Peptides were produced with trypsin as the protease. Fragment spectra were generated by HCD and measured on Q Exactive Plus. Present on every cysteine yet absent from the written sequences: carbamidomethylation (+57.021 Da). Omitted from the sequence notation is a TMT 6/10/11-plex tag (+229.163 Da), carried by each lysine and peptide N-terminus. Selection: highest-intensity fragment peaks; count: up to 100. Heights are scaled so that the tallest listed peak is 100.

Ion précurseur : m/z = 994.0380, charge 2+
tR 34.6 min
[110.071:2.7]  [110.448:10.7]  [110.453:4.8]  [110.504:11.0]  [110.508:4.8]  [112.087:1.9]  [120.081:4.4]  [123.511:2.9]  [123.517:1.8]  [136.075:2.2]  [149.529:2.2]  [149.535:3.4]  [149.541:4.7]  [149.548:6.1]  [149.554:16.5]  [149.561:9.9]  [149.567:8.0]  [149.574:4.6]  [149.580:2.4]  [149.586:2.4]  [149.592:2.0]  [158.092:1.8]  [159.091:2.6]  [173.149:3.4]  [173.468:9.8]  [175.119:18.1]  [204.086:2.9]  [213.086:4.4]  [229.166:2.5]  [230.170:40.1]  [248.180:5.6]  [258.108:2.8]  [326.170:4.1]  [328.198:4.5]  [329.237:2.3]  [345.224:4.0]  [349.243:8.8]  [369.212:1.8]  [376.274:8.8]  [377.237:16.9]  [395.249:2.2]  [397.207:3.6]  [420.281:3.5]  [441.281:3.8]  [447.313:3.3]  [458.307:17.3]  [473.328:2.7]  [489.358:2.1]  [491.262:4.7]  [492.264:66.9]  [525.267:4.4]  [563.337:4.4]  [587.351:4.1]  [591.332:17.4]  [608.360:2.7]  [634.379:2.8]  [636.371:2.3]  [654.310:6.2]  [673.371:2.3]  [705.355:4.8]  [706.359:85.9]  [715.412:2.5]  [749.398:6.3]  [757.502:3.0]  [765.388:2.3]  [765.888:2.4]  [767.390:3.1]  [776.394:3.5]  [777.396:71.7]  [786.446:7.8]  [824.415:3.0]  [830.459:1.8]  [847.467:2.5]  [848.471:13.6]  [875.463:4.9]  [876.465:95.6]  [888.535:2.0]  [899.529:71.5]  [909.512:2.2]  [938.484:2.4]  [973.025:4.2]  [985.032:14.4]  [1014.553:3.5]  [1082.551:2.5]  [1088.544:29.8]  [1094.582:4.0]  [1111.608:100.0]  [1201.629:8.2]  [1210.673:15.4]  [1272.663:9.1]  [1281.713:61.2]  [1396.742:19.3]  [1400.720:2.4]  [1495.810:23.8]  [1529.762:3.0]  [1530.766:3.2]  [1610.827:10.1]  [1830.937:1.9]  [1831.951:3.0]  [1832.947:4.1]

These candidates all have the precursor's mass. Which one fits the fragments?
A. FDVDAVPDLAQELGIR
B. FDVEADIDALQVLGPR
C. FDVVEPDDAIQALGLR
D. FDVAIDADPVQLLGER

FDVDAVPDLAQELGIR, labeled A.

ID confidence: 99%
Ion assignments:
mz,ion
112.087,immonium R-NH3
120.081,immonium F
158.092,y1-NH3
175.119,y1
213.086,PD internal
230.170,tag ion
258.108,QE internal
326.170,PDL internal
328.198,y3-NH3
345.224,y3
349.243,a1
377.237,b1
397.207,PDLA internal
441.281,y4-NH3
458.307,y4
492.264,b2
525.267,PDLAQ internal
563.337,a3
587.351,y5
591.332,b3
654.310,PDLAQE internal
706.359,b4
715.412,y6
749.398,a5
777.396,b5
786.446,y7
848.471,a6
876.465,b6
899.529,y8
985.032,prec-H2O^2+
1014.553,y9
1088.544,b8
1094.582,y10-NH3
1111.608,y10
1201.629,b9
1210.673,y11
1272.663,b10
1281.713,y12
1396.742,y13
1400.720,b11
1495.810,y14
1529.762,b12
1530.766,b12 M+1
1610.827,y15